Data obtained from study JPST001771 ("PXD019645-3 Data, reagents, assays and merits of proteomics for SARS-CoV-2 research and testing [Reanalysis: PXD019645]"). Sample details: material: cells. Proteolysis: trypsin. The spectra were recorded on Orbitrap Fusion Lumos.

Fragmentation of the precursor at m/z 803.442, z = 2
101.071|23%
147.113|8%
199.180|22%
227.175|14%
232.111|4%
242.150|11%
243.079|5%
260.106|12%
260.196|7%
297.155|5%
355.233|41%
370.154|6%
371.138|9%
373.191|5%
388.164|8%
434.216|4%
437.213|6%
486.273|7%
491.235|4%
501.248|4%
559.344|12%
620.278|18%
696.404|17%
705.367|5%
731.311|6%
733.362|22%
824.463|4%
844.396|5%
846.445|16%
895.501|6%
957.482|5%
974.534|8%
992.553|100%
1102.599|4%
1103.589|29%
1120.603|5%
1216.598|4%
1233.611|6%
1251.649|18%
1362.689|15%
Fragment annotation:
147.113,y1 +K
260.196,y2 +I
559.344,y5 +GEI
696.404,y6 +H
824.463,y7 +Q
895.501,y8 +A
992.553,y9 +P
1120.603,y10 +Q
1251.649,y11 +M
227.175,b2 +LL
355.233,b3 +Q
486.273,b4 +M
1233.611,b11
974.534,y9-H2O
1102.599,y10-H2O
1103.589,y10-NH3
1362.689,y12-NH3
199.180,a2
232.111,internal QM-CO
242.150,internal LQ
260.106,internal QM
297.155,internal QPA
373.191,internal LQM
388.164,internal QMQ
434.216,internal PAQH
437.213,internal HGEI
491.235,internal PAQHG
501.248,internal LQMQ
620.278,internal PAQHGE
101.071,imm. Q
Sequence: LLQMQPAQHGEIIK, 99%
Calculated mass: 1604.8708 Da
Explained intensity: 84%
Cleavages seen: 11 of 13
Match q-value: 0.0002